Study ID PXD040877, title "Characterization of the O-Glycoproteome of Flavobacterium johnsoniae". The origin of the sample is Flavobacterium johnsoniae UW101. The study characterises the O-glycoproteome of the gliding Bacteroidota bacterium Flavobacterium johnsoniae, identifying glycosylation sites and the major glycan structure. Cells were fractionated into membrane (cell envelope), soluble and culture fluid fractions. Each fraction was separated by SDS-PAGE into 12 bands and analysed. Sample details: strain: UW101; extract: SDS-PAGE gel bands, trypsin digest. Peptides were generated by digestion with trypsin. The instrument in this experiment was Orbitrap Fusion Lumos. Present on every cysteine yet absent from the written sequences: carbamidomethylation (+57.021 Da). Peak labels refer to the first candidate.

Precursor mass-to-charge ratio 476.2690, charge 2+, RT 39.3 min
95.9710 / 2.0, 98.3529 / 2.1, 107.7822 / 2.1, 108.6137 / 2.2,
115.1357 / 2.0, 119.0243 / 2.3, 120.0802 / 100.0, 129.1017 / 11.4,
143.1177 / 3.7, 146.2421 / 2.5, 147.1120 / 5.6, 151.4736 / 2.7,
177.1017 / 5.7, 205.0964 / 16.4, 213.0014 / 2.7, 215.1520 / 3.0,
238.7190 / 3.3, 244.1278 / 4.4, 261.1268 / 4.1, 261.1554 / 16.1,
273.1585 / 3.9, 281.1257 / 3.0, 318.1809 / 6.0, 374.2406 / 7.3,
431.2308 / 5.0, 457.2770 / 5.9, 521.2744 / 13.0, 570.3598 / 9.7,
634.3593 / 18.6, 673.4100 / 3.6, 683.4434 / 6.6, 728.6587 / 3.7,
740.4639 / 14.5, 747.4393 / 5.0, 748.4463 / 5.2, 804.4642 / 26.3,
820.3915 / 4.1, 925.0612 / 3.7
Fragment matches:
y1 +K	147.11
y2 +N	261.16
y3 +L	374.24
y4 +M(ox)	521.27
y5 +L	634.36
y6 +L	747.44
y7 +G	804.46
b2 +FG	205.10
b3 +L	318.18
y1-H2O	129.10
y2-NH3	244.13
y4-CH4SO	457.28
y5-CH4SO	570.36
y6-CH4SO	683.44
y7-CH4SO	740.46
a2	177.10
int LM(ox)	261.13
int GLLM(ox)	431.23
imm(F)	120.08
Leading candidate: FGLLM(ox)LNK
ID confidence: 99%
Formula: C44H74N10O11S; Bond coverage: 7 of 7; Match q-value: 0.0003; Neutral mass: 950.523 Da